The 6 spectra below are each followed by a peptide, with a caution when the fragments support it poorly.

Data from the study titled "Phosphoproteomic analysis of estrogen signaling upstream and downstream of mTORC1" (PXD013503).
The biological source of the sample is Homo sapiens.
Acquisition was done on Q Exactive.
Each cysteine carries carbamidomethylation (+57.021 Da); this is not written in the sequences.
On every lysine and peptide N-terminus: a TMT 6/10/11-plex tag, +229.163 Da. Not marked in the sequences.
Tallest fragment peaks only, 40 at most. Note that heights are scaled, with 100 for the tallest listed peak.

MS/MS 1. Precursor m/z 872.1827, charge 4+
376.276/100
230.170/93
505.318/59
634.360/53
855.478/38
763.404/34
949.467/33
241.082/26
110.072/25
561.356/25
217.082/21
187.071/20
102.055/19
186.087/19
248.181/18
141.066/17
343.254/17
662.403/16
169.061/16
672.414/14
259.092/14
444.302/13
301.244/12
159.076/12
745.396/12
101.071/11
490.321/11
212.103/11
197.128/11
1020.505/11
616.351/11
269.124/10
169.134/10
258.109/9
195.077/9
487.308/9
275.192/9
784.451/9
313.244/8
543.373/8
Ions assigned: no assignments
Candidates, best first: no confident match

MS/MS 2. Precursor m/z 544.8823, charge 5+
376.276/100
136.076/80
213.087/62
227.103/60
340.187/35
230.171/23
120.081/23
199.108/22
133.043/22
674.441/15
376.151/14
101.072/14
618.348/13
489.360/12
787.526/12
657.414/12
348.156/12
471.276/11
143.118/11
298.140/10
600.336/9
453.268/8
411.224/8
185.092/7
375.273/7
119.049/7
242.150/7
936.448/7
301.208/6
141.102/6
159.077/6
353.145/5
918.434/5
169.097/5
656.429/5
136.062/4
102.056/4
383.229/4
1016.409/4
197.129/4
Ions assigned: no assignments
Candidates, best first: not identified

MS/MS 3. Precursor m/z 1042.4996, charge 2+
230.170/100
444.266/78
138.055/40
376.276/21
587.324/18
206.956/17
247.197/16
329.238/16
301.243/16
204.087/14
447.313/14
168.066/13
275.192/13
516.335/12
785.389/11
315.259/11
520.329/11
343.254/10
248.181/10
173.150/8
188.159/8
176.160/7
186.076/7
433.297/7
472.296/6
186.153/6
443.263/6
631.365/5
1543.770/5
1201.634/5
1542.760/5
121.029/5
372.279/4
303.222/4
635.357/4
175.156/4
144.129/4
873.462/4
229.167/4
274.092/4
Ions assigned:
intact tag: 230.170
a1: 301.243
b1: 329.238
y1: 376.276
b2: 444.266
y2: 447.313
y3-H3PO4: 516.335
y4-H3PO4: 631.365
b5: 785.389
y6-H3PO4: 873.462
y9-H3PO4: 1201.634
y12-H3PO4: 1542.760
y12-H3PO4 isotope: 1543.770
Candidates, best first:
1. VDPEDTNLNQDS(ph)AK - 0.98
PTMs: phosphorylation on S12 | Monoisotopic mass: 2082.9876 Da | Matched intensity: 53%

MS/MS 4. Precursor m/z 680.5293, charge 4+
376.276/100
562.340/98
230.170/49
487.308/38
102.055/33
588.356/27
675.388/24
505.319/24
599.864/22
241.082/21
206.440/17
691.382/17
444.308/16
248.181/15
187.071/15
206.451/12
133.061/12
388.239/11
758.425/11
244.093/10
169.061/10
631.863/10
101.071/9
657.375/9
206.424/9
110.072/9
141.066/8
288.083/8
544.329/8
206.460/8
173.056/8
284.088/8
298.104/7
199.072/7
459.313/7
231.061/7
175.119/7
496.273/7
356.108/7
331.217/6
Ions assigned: no assignments
Candidates, best first: no confident match

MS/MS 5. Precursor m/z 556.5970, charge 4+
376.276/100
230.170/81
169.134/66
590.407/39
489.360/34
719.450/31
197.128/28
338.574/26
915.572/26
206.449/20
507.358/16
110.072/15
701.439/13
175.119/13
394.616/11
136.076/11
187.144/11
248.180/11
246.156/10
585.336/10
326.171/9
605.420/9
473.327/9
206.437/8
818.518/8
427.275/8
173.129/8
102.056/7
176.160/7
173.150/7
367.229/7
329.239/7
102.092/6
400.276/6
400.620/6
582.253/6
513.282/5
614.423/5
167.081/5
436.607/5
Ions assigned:
immonium E: 102.056
intact tag: 230.170
int PVE: 326.171
y1: 376.276
b5(3+): 436.607
y2: 489.360
b3-H3PO4(2+): 507.358
y3: 590.407
b5-H3PO4(2+): 605.420
y4-H2O: 701.439
y4: 719.450
y5: 818.518
y6: 915.572
Candidates, best first:
1. KKS(ph)PVPVETLK with an M+1 precursor - 0.99
PTMs: phosphorylation on S3 | Monoisotopic mass: 2221.3622 Da | Matched intensity: 53%

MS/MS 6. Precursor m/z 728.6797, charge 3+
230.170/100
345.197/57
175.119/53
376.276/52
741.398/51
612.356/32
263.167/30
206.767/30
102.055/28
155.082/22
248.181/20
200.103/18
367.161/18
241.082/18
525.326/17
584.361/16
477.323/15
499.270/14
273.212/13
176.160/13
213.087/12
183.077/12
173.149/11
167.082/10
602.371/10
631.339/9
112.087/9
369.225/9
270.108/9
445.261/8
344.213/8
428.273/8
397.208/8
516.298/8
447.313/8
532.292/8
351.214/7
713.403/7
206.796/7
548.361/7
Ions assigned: no assignments
Candidates, best first: no reliable match